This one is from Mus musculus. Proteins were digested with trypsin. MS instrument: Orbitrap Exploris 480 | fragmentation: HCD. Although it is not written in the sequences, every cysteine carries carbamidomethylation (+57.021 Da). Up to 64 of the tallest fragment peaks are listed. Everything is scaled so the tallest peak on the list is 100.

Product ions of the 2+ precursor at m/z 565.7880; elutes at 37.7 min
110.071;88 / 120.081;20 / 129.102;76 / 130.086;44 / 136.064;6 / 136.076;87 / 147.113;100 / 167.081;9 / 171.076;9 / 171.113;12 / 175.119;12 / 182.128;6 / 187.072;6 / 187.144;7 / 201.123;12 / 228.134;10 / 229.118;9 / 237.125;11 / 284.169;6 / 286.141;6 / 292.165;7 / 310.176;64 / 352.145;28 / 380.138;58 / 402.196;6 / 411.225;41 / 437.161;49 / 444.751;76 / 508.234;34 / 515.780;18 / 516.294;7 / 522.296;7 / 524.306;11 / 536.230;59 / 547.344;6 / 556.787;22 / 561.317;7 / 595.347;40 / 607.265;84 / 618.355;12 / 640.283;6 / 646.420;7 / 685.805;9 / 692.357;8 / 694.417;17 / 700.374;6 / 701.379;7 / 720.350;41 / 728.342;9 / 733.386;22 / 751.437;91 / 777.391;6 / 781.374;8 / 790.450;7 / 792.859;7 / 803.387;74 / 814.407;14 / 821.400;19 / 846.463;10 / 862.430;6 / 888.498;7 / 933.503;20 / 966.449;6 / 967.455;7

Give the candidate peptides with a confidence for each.
1) [Gln->pyro-Glu]-QMHGVAITYK | 0.99

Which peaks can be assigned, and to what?
147.113  y1
310.176  y2
411.225  y3
524.306  y4
595.347  y5
694.417  y6
751.437  y7
888.498  y8
444.751  y8^2
380.138  b3
437.161  b4
536.230  b5
607.265  b6
720.350  b7
821.400  b8
129.102  y1-H2O
130.086  y1-NH3
292.165  y2-H2O
803.387  b8-H2O
402.196  b8-H2O^2
966.449  b9-H2O
352.145  a3
508.234  a5
692.357  a7
556.787  parent-H2O^2
171.113  VA internal
228.134  GVA internal
110.071  imm H
136.076  imm Y
967.455  b9-H2O M+1

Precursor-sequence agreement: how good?
m/z (calc) = 565.7868; error = +2.1 ppm.

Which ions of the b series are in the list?
b3, b4, b5, b6, b7 and b8.

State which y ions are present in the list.
y1, y2, y3, y4, y5, y6, y7 and y8.